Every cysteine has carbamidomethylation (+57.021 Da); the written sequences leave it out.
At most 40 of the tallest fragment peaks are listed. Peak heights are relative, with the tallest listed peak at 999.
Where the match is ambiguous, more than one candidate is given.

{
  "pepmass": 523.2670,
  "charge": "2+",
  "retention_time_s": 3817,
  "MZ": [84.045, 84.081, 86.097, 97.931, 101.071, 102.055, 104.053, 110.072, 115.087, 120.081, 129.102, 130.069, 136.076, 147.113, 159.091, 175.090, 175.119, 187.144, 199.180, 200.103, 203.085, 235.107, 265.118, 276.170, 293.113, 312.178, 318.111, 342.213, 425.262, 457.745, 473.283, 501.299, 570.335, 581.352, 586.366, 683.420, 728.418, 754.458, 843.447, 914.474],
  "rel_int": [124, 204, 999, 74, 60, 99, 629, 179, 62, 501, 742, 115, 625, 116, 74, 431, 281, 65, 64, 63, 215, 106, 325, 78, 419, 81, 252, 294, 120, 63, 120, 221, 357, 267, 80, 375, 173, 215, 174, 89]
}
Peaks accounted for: 86.097: Imm-L/I | 104.053: Imm-M | 120.081: Imm-F | 175.090: a2 | 175.119: y1 | 581.352: y5 | 318.111: b3 | 203.085: b2 | 110.072: Imm-H | 843.447: y7 | 728.418: y6 | 425.262: y3 | 312.178: y2 | 457.745: y8++
Sequences that fit:
  MADFGVLHR	99%
Mods: none
Elemental formula: C46H72N14O12S
Calculated mass: 1044.5175 Da
Cleavages seen: 7 of 8
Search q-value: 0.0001
From protein: threonine--tRNA ligase (NEMVEDRAFT_v1g219591, A7SYN6)
Residues: 270-278
Organism: Nematostella vectensis
Order taken from the database: G5-V6

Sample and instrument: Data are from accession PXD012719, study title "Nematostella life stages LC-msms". Sample species: Nematostella vectensis. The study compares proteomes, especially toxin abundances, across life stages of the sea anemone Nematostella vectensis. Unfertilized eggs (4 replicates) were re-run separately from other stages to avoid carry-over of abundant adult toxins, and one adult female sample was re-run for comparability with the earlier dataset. Digestion enzyme: trypsin. Fragmentation: HCD; instrument: Q Exactive.